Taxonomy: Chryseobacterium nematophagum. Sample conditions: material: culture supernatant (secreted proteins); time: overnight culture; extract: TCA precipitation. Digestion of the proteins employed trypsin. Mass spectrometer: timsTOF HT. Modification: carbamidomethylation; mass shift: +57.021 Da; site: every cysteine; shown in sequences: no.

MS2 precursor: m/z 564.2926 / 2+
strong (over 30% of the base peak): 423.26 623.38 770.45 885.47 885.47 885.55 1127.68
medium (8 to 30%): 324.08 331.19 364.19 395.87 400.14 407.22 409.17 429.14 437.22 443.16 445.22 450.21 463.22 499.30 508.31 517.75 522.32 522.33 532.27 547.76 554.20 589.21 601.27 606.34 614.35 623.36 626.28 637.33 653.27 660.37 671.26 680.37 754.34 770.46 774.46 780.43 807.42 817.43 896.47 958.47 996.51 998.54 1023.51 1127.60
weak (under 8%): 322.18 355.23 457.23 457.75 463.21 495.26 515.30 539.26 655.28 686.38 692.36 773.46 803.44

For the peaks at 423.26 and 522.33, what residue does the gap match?
Gap: 99.07 | Match: valine (V) | Residue mass: 99.07

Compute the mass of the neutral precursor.
In daltons, 1126.571, from (m/z − 1.00728) × 2.

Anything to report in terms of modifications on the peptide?
Negative.

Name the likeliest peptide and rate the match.
1) NQDFTVYIK (confidence 99%)

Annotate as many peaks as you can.
364.19 (internal TVY), 423.26 (y3), 463.22 (internal DFTV), 522.33 (y4), 623.38 (y5), 770.45 (y6), 885.47 (y7), 996.51 (y8-NH3)

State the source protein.
Aminopeptidase N (D1631_07775, A0A3M7TEW1), residues 119 to 127; number of other genes with the same peptide: 1.

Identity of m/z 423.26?
m/z 423.26 represents y3, namely the last 3 residues (YIK), charge 1+.

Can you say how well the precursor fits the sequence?
From the calculated m/z, 564.2902, an error of +4.2 ppm follows.